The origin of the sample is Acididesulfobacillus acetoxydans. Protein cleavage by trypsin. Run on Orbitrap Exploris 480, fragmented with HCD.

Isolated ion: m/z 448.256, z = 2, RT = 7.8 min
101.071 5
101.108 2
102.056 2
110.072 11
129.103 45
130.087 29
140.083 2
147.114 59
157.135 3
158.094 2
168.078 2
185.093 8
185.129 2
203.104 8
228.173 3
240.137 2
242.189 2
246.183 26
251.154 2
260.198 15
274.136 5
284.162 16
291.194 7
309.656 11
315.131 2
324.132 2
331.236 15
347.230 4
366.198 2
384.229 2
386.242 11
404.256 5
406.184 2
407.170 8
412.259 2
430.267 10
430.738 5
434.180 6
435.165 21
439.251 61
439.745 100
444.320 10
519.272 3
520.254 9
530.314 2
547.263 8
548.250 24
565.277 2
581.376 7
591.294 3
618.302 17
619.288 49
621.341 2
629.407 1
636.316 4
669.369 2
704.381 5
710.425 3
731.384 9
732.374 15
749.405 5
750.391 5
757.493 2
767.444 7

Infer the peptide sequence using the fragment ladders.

The precursor ion (m/z 448.256, charge 2+) has a neutral mass of 894.497 Da.

The y-ion series, read from the C-terminus, with a start of 19.018 (water plus a proton):
y1 147.114: +128.096 = K
y2 260.198: +113.084 = L/I
y3 331.236: +71.038 = A
y4 444.320: +113.084 = L/I
y5 581.376: +137.056 = H
y6 710.425: +129.049 = E
y7 767.444: +57.019 = G
Subtract the last y ion from the whole peptide (MH+): 128.06 = Q

b ions: N-terminus first, starting mass one proton (1.007):
b(n) 315.131: +314.124 = possibly Q + W (order not shown)
b(n) 565.277: +250.146 = possibly H + L/I (order not shown)
b(n) 636.316: +71.039 = A
b(n) 749.405: +113.089 = L/I
Last b ion to MH+ minus water: 128.09 = K

Result: QGEHLALK, 894.492 Da (calculated). Note that the steps do not separate L from I.

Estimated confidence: 0.99
Fragment ions:
| m/z | ion |
|---|---|
| 439.75 | precursor-NH3++ |
| 439.25 | precursor-H2O++ |
| 147.11 | y1 |
| 619.29 | b6-NH3 |
| 129.10 | y1-H2O |
| 130.09 | y1-NH3 |
| 548.25 | b5-NH3 |
| 435.17 | b4-NH3 |
| 618.30 | b6-H2O |
| 732.37 | b7-NH3 |
| 331.24 | y3 |
| 260.20 | y2 |
| 309.66 | b6-H2O++ |
| 110.07 | immonium H |
| 444.32 | y4 |
| 731.38 | b7-H2O |
| 547.26 | b5-H2O |
| 581.38 | y5 |
| 767.44 | y7 |
| 291.19 | y5++ |
| 434.18 | b4-H2O |
| 274.14 | b5-H2O++ |
| 101.07 | a1 |
| 749.41 | b7 |
| 636.32 | b6 |
| 710.43 | y6 |
| 157.14 | internal LA-CO |
| 102.06 | immonium E |
| 185.13 | internal LA |
| 384.23 | y7++ |
| 168.08 | b2-H2O |
| 366.20 | b7-H2O++ |
| 242.19 | y2-H2O |
| 251.15 | internal HL |
| 324.13 | internal GEH |
| 101.11 | immonium K |
| 315.13 | b3 |
| 565.28 | b5 |
| 158.09 | a2 |